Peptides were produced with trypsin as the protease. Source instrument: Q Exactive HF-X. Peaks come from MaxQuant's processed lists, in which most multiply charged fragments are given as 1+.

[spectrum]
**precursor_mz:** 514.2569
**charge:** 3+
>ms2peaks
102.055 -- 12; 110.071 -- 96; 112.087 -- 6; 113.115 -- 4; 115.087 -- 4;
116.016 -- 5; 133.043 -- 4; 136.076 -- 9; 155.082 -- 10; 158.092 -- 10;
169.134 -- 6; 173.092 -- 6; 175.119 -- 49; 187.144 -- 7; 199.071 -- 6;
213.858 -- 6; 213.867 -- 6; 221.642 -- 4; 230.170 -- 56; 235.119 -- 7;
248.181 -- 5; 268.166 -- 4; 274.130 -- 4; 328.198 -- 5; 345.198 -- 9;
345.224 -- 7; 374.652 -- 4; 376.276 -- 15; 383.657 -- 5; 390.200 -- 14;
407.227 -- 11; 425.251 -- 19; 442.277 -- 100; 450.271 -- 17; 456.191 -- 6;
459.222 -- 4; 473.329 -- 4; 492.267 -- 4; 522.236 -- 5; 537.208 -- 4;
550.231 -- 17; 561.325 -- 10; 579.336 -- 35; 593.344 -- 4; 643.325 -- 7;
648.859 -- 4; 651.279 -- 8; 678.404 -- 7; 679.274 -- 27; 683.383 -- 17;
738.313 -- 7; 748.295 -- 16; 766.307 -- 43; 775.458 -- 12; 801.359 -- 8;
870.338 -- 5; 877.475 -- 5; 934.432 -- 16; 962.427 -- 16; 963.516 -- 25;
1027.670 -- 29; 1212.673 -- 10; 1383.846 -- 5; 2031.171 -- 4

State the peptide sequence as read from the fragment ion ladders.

The 3+ precursor at m/z 514.2569 corresponds to a neutral mass of 1539.749 Da.

y ladder as read from the C-terminus, with water plus a proton (19.018) as the base:
y1 175.119: +156.101 = R
y3 345.224: +170.105 = perhaps A + V, or G + L/I (order unknown)
y4 442.277: +97.053 = P
y5 579.336: +137.059 = H
y6 678.404: +99.068 = V
y7 775.458: +97.054 = P
Gap between the last y ion and the whole peptide (MH+): 765.30 = unidentified residues

b series, N-terminal end first, starting from the mass of a proton (1.007):
b1 390.200: +389.193 = C(+57.02) with the terminal +229.16
b2 550.231: +160.031 = C(+57.02)
b3 679.274: +129.043 = E
b4 766.307: +87.033 = S
b6 962.427: +196.120 = perhaps P + V (order unknown)

Combined: [TMT6plex]-C[Carbamidomethyl]C[Carbamidomethyl]ESPVHP(170.105 Da)R. These steps give only the mass of each gap.

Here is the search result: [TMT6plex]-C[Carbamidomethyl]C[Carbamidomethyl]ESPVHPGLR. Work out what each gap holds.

Gap 170.105 -> GL (170.106)
Peptide mass: 1539.749 Da (calculated).

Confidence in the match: 99%
Fragment ions: 102.055 is imm E | 110.071 is imm H | 112.087 is imm R-NH3 | 133.043 is imm C(cam) | 155.082 is internal PG | 158.092 is y1-NH3 | 175.119 is y1 | 221.642 is y4^2 | 230.170 is tag ion | 235.119 is internal HP | 268.166 is internal PGL | 328.198 is y3-NH3 | 345.224 is y3 | 390.200 is b1 | 425.251 is y4-NH3 | 442.277 is y4 | 522.236 is a2 | 550.231 is b2 | 579.336 is y5 | 651.279 is a3 | 678.404 is y6 | 679.274 is b3 | 738.313 is a4 | 748.295 is b4-H2O | 766.307 is b4 | 775.458 is y7 | 934.432 is a6 | 962.427 is b6